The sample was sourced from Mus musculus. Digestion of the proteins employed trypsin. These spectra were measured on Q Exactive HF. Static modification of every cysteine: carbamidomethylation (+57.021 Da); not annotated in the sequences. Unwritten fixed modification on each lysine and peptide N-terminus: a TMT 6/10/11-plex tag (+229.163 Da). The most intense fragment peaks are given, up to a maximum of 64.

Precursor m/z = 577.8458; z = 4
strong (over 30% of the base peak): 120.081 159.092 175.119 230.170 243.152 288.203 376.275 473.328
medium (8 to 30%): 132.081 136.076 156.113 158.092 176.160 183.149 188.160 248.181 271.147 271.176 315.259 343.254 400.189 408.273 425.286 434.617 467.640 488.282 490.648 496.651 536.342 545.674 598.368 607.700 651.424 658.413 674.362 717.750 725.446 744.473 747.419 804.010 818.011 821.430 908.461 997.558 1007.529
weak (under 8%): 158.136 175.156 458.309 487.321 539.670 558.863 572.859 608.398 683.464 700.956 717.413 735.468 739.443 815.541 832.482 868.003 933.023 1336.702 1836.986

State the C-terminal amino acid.
That is arginine (R).

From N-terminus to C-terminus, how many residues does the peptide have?
Residue count: 13.

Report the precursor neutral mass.
It is 2307.354 Da, since (m/z − 1.00728) × 4 gives that value.

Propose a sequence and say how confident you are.
LKDKEVSFWAELR, high, 99%

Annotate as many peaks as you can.
120.081,imm(F)
158.092,y1-NH3
159.092,imm(W)
175.119,y1
230.170,whole tag
271.176,y2-NH3
288.203,y2
315.259,a1
343.254,b1
408.273,b3^2
434.617,b5^3
467.640,b6^3
488.282,y4
496.651,b7^3
545.674,b8^3
607.700,b9^3
651.424,b5^2
674.362,y5
700.956,b6^2
735.468,b7-H2O^2
744.473,b7^2
747.419,y10^2
815.541,b3
818.011,b8^2
821.430,y6
908.461,y7
1007.529,y8

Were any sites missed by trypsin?
The count is 2, after K2 and K4.